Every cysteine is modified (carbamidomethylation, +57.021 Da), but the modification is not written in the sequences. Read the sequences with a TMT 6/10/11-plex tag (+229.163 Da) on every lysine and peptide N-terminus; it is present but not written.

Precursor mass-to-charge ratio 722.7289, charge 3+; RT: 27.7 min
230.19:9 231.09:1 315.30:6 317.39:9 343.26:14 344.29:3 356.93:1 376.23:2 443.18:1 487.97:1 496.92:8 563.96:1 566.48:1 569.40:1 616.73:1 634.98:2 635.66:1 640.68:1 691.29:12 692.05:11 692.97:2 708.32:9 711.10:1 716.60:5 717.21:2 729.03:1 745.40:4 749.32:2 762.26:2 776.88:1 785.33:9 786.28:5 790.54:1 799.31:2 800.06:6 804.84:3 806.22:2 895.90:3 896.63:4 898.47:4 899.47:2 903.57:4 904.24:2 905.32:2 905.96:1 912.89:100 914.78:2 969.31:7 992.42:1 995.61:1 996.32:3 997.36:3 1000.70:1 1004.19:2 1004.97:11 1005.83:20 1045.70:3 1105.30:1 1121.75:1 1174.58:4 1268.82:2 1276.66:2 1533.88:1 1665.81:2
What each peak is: 315.30 = a1, 317.39 = y3++, 343.26 = b1, 376.23 = y1, 496.92 = y6++, 691.29 = y9++, 745.40 = y4-NH3, 749.32 = y10++, 762.26 = y4, 785.33 = b5, 786.28 = b5 M+1, 799.31 = y11++, 895.90 = b13++, 898.47 = b6, 899.47 = b6 M+1, 903.57 = y13-H2O++, 912.89 = y13++, 1045.70 = b7, 1174.58 = b8
Proposed peptide: LPETN(deam)LFETEETRK
Reliability: high
Other candidates: none
Mods: deamidation on N5 | Molecular formula: C90[13C]8H158N20[15N]2O32 | Monoisotopic mass: 2165.1622 Da | Explained intensity: 58% | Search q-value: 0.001 | Taxon: Homo sapiens | Precursor neutral mass: 2165.165 Da | Stretches of unproven order: P2-E3, T9-E10, T12-R13

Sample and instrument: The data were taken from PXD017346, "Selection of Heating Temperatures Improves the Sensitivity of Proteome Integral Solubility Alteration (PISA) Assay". In terms of species, the sample is from Homo sapiens. The study evaluates how the choice of heating temperatures affects the sensitivity of the proteome integral solubility alteration (PISA) thermal shift assay. Human cell line lysate was treated with a ligand (here 10 mM NAD) or control, heated at selected temperatures (52 and 54 °C), and the soluble fractions were compared by TMT-based quantitative proteomics. Conditions of this sample: material: cell line lysate. The digesting enzyme was trypsin. Setup: Orbitrap Fusion, CID. Fragments were measured at unit resolution, so match them within 0.5 m/z.